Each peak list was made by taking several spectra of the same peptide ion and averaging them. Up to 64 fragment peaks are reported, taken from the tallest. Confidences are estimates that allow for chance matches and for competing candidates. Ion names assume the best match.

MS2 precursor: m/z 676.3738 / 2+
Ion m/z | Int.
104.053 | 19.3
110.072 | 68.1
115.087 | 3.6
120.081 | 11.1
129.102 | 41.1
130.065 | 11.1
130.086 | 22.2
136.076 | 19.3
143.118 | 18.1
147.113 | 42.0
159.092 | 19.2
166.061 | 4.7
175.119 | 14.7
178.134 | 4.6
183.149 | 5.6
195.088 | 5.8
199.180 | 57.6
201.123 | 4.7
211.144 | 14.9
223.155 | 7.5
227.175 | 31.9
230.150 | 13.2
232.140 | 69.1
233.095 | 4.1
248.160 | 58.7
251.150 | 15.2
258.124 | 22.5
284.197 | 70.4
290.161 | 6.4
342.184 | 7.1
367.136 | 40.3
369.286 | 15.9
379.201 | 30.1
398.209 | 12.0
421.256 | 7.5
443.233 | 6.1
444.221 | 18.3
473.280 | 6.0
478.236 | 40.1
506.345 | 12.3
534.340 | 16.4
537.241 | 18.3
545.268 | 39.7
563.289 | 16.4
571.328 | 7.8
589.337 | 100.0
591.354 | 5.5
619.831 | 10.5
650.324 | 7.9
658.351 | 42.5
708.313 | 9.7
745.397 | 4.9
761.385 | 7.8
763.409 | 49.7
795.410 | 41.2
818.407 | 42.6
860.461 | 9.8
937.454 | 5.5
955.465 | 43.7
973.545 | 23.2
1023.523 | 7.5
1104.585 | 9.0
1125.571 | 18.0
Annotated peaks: 147.113 = y1; 248.160 = y2; 379.201 = y3; 589.337 = y5; 761.385 = y7; 818.407 = y8; 955.465 = y9; 478.236 = y9++; 1125.571 = y11; 563.289 = y11++; 619.831 = y12++; 227.175 = b2; 284.197 = b3; 534.340 = b5; 763.409 = b8; 860.461 = b9; 973.545 = b10; 1104.585 = b11; 129.102 = y1-H2O; 130.086 = y1-NH3; 230.150 = y2-H2O; 571.328 = y5-H2O; 937.454 = y9-H2O; 745.397 = b8-H2O; 199.180 = a2; 506.345 = a5; 183.149 = internal PL-CO; 195.088 = internal HG; 211.144 = internal PL; 223.155 = internal IH-CO; 233.095 = internal MT; 251.150 = internal IH; 342.184 = internal PLM; 367.136 = internal HGGD; 421.256 = internal IGIH; 443.233 = internal PLMT; 104.053 = immonium M; 110.072 = immonium H
Best match: IIGIHGGDPLMTK, confident
Mods: none | Elemental formula: C60H102N16O17S | Matched intensity: 69% | Backbone bonds with an ion: 11 of 12 | From protein: Hydroxyethylthiazole kinase (thiM, P76423) | Protein positions: 183-195 | Order not fixed by the main ion series: G7-D8

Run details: Sample origin: Escherichia coli. Precursors were fragmented using HCD.